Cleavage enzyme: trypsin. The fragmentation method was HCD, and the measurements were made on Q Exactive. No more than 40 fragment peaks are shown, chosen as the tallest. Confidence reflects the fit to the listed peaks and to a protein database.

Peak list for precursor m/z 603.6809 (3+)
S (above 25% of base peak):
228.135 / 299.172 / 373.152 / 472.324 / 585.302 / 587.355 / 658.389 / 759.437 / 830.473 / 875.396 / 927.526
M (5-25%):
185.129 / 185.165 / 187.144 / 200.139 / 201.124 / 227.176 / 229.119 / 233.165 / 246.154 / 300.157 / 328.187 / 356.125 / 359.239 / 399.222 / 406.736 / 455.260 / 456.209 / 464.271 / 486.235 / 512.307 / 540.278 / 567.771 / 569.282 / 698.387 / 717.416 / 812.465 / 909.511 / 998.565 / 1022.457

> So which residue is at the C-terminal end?
Arginine, written R.

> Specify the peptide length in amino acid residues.
Its length is 17 residues.

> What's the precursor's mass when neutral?
Computed: 1808.021 Da. Method: (m/z − 1.00728) × 3.

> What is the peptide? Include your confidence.
- WADLVILAPATADLIAR - very high, 99%

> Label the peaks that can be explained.
927.53: y9
759.44: y7
472.32: y4
830.47: y8
373.15: b3
587.36: y5
658.39: y6
585.30: b5
399.22: internal ADLV
486.24: b4
300.16: internal ADL
328.19: internal DLV
698.39: b6
456.21: internal PATAD
201.12: internal DL-CO
359.24: y3
812.47: y8-H2O
909.51: y9-H2O
455.26: y9-H2O++
998.57: y10
227.18: internal IL
464.27: y9++
185.13: internal LA
246.15: y2
229.12: internal DL
406.74: y8-H2O++

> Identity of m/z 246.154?
m/z 246.154, ion y2, the last 2 residues (AR), charge 1+.